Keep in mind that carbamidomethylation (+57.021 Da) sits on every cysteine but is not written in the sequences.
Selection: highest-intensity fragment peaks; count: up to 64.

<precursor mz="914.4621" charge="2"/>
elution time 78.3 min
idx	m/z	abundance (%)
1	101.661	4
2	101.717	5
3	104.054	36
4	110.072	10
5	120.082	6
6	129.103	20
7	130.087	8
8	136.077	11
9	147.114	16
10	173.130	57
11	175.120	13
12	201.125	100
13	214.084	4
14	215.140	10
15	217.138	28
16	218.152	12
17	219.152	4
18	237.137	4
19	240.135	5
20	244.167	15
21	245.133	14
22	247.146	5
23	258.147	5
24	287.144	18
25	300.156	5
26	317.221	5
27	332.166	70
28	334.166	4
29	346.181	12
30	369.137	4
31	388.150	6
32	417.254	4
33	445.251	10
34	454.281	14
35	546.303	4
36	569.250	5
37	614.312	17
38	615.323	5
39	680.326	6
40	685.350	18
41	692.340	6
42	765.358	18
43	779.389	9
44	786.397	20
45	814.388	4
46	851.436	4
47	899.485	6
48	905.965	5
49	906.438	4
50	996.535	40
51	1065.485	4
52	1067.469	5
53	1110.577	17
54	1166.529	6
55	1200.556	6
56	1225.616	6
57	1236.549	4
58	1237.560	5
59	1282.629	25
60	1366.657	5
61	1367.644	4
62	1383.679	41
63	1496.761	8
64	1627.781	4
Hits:
* SIMITGDNPLTACHVAK	99%
Elemental formula: C77H130N22O25S2 | Calculated monoisotopic mass: 1826.9019 Da | Explained intensity: 77% | Bond coverage: 15 of 16 | Protein match: Ion-transporting P-type ATPase (SPF1, Q59Q34) | Observed mass: 1826.910 Da | Order not fixed by the main ion series: S1-I2
Identified fragments: 147.11 is y1 +K; 218.15 is y2 +A; 317.22 is y3 +V; 454.28 is y4 +H; 614.31 is y5 +C; 685.35 is y6 +A; 786.40 is y7 +T; 899.49 is y8 +L; 996.54 is y9 +P; 1110.58 is y10 +N; 1225.62 is y11 +D; 1282.63 is y12 +G; 1383.68 is y13 +T; 692.34 is y13^2; 1496.76 is y14 +I; 201.13 is b2 +SI; 332.17 is b3 +M; 445.25 is b4 +I; 546.30 is b5 +T; 129.10 is y1-H2O; 130.09 is y1-NH3; 1366.66 is y13-NH3; 814.39 is b8-H2O; 173.13 is a2; 417.25 is a4; 215.14 is internal IT; 217.14 is internal IM-CO; 237.14 is internal HV; 245.13 is internal IM; 346.18 is internal MIT; 369.14 is internal ACH; 388.15 is internal TGDN; 680.33 is internal PLTACH; 104.05 is imm M; 110.07 is imm H

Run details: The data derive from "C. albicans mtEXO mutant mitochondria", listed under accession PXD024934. The sample is from Candida albicans. Sample details: material: isolated mitochondria; extract: FASP trypsin digest. Proteolysis was carried out with trypsin. How were the spectra acquired? On LTQ Orbitrap Elite, using HCD.